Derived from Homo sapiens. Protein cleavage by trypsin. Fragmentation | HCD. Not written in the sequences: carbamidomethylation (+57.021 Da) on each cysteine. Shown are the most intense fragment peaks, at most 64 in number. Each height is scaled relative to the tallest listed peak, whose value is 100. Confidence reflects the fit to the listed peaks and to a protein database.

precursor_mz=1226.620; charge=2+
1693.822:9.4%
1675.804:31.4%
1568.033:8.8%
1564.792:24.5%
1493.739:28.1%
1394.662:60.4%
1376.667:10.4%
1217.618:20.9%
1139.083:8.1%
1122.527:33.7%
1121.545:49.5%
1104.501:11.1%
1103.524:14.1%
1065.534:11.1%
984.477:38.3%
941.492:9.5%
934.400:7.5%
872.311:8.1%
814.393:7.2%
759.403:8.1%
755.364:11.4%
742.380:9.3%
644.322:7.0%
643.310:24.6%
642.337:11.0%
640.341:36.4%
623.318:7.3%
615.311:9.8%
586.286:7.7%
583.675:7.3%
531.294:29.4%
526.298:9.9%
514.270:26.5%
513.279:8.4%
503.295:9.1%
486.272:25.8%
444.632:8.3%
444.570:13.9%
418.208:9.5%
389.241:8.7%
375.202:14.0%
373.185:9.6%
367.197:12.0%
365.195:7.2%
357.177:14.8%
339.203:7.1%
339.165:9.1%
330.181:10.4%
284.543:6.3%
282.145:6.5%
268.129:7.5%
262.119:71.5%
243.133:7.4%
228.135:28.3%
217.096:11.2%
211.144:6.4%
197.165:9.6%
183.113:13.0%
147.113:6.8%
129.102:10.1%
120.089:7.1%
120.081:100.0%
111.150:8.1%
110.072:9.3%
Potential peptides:
- GVFNIEVQAVSSVHTQDNHLEK with an M+1 precursor [good]
Modified residues: none; Molecular formula: C106H167N31O36; Calculated monoisotopic mass: 2450.2190 Da; Bonds covered: 13 of 21; Species: Homo sapiens; Measured neutral mass: 2451.225 Da (M+1 peak); Order taken from the database: G1-N4, E6-V7, S11-V13, T15-Q16, L20-E21
Peak assignments: 110.07 Imm-H; 120.08 Imm-F; 129.10 a2; 147.11 y1; 228.14 internal NI; 243.13 internal IE; 262.12 internal FN; 339.17 internal NIE-18; 357.18 internal NIE; 365.20 internal NHL; 375.20 internal FNI; 389.24 y3; 418.21 b4; 513.28 b5-18; 514.27 b5-17; 526.30 y4; 531.29 b5; 623.32 y5-17; 640.34 y5; 642.34 b6-18; 643.31 b6-17; 742.38 b7-17; 755.36 y6; 759.40 b7; 984.48 y8; 1065.53 y19-18(2+); 1103.52 y9-18; 1104.50 y9-17; 1121.55 y9; 1139.08 y20-18(2+); 1217.62 prec-17(2+); 1376.67 y12-18; 1394.66 y12; 1493.74 y13; 1564.79 y14; 1675.80 y15-17